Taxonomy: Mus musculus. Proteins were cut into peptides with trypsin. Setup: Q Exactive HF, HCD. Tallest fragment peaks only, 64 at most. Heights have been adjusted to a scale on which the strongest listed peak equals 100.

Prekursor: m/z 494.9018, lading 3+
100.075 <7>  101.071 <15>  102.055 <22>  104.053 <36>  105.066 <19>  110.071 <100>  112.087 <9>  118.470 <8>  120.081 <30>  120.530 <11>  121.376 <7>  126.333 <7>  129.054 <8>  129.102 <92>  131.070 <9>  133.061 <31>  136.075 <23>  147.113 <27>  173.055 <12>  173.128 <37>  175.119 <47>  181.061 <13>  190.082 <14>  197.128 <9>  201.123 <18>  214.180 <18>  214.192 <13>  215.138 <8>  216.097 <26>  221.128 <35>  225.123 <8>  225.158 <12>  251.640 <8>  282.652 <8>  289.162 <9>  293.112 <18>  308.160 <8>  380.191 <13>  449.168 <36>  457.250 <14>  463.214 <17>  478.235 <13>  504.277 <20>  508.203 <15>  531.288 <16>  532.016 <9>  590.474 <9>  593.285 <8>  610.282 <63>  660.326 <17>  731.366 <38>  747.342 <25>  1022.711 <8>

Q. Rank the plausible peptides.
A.
* SQYEIMAEK(glut)NR - 90%

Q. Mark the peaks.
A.
imm. Q	101.07
imm. E	102.06
imm. M	104.05
imm. R-NH3	112.09
imm. Y	136.08
y1	175.12
b2	216.10
y2	289.16
b4	508.20
y3	531.29
y4	660.33
y5	731.37